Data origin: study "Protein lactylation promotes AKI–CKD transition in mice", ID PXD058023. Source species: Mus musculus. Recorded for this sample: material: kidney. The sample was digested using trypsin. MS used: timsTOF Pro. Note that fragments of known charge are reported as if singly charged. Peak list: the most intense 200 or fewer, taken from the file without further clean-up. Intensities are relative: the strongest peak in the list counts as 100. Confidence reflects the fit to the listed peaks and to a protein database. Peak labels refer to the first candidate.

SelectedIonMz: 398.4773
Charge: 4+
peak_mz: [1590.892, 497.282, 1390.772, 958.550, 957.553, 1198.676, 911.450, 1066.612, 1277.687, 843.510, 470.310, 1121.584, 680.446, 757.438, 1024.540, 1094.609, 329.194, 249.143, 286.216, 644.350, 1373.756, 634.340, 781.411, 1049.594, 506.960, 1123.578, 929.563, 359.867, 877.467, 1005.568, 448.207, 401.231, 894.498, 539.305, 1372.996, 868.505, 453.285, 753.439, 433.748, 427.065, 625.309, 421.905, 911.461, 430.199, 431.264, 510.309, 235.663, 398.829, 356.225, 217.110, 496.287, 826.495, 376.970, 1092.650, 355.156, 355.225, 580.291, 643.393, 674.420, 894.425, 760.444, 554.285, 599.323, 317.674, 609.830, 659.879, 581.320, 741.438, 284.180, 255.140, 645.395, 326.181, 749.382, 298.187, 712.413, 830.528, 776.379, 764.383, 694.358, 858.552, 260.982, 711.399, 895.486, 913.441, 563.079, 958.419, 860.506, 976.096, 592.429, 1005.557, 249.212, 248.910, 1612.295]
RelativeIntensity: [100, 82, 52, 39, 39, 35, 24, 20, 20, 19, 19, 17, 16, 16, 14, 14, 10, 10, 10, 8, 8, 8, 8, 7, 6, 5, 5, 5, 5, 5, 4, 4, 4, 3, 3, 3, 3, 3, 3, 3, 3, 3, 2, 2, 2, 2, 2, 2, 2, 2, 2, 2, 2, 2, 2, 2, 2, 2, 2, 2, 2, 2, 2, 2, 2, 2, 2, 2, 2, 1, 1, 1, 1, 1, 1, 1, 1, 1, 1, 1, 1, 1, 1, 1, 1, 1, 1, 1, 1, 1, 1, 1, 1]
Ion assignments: 329.194 y3+, 497.282 y5+, 249.143 y5++, 634.340 y6+, 317.674 y6++, 911.450 y8+, 1024.540 y9+, 1121.584 y10+, 1277.687 y11+, 1390.772 y12+, 470.310 b3+, 284.180 b4++, 680.446 b5+, 843.510 b6+, 957.553 b7+, 1094.609 b8+, 894.425 y8-NH3+, 1373.756 y12-NH3+, 453.285 b3-NH3+, 286.216 a2+, 929.563 a7+, 1066.612 a8+, 1590.892 parent+, 625.309 int. PLYNH, 958.550 b7+ isotope
Rank 1: K[Lactyl]LRPLYNHPAGPR - favoured, 75%
Observed mass: 1589.880 Da